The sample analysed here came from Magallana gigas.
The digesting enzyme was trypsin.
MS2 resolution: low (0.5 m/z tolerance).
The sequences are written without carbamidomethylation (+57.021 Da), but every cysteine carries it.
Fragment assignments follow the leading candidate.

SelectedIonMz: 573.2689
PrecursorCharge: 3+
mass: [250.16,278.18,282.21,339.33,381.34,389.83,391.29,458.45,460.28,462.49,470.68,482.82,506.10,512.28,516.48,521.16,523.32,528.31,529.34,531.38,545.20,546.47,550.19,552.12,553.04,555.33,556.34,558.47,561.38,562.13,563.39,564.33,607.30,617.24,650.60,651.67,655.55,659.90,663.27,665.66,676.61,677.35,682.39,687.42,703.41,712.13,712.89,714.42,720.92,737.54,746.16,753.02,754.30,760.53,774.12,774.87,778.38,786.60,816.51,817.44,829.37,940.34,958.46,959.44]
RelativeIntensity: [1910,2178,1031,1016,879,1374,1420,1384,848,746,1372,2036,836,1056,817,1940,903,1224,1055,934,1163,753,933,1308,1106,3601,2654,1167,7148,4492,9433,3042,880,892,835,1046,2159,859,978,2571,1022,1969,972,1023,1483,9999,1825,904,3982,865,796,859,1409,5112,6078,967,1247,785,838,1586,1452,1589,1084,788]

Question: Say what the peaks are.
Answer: 563.39 -> y4 | 677.35 -> y5 | 778.38 -> y6 | 389.83 -> y6^2+ | 482.82 -> y7^2+ | 720.92 -> y11^2+ | 278.18 -> b2 | 391.29 -> b3 | 607.30 -> b5 | 754.30 -> b6 | 940.34 -> b7 | 470.68 -> b7^2+ | 546.47 -> y4-NH3 | 250.16 -> a2 | 564.33 -> y4 isotope

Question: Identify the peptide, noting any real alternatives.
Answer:
1. NYLDTFWTNPQYR - 99%

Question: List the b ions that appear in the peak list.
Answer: b2, b3, b5, b6 and b7.

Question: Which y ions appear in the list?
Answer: y4, y5, y6, y7 and y11.

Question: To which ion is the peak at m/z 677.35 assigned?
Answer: The peak at m/z 677.35 is the ion y5, which here means the last 5 residues (NPQYR), charge 1+.